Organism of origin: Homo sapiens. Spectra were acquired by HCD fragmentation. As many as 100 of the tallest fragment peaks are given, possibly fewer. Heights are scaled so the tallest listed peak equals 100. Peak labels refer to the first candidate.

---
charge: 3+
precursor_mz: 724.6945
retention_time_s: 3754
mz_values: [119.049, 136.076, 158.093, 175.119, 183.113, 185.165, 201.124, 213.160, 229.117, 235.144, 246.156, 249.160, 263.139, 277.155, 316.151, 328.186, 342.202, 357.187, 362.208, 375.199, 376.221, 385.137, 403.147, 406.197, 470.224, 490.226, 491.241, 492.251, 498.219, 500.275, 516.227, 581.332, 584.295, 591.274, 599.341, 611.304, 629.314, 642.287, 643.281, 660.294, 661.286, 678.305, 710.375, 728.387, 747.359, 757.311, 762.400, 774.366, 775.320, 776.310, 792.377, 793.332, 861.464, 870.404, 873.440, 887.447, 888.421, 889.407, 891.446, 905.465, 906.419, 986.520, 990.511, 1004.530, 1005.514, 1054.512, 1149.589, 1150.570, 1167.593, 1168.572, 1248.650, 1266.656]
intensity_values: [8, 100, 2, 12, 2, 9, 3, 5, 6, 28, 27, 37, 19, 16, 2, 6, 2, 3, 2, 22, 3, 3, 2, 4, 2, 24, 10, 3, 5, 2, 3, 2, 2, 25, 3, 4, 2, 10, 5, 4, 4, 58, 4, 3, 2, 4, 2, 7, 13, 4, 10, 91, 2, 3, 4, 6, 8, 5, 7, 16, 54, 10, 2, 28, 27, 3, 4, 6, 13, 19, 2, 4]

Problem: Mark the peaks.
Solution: 175.119 y1 +R | 246.156 y2 +A | 375.199 y3 +E | 490.226 y4 +D | 591.274 y5 +T | 678.305 y6 +S | 793.332 y7 +D | 906.419 y8 +L | 277.155 b2 +YL | 406.197 b3 +E | 792.377 b7 | 905.465 b8 +L | 1004.530 b9 +V | 1167.593 b10 +Y | 1266.656 b11 +V | 158.093 y1-NH3 | 357.187 y3-H2O | 660.294 y6-H2O | 775.320 y7-H2O | 776.310 y7-NH3 | 661.286 b6-H2O | 774.366 b7-H2O | 887.447 b8-H2O | 986.520 b9-H2O | 1149.589 b10-H2O | 1248.650 b11-H2O | 249.160 a2 | 185.165 internal LV-CO | 201.124 internal DI-CO | 213.160 internal LV | 229.117 internal DI | 235.144 internal VY-CO | 263.139 internal VY | 316.151 internal LDS | 328.186 internal VLD | 342.202 internal DIL | 362.208 internal VYV | 376.221 internal LVY | 403.147 internal EGTD | 136.076 imm(Y)

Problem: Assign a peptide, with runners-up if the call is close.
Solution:
1. YLEGTDILVYVLDSTDEAR - 0.99

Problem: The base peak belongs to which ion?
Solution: Peak at m/z 136.076, assigned imm(Y): the immonium ion of tyrosine.

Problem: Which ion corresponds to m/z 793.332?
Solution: The ion y7 accounts for m/z 793.332: the last 7 residues (DSTDEAR), charge 1+.

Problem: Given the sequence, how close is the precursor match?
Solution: Calculated m/z 724.6951 implies an error of -0.8 ppm.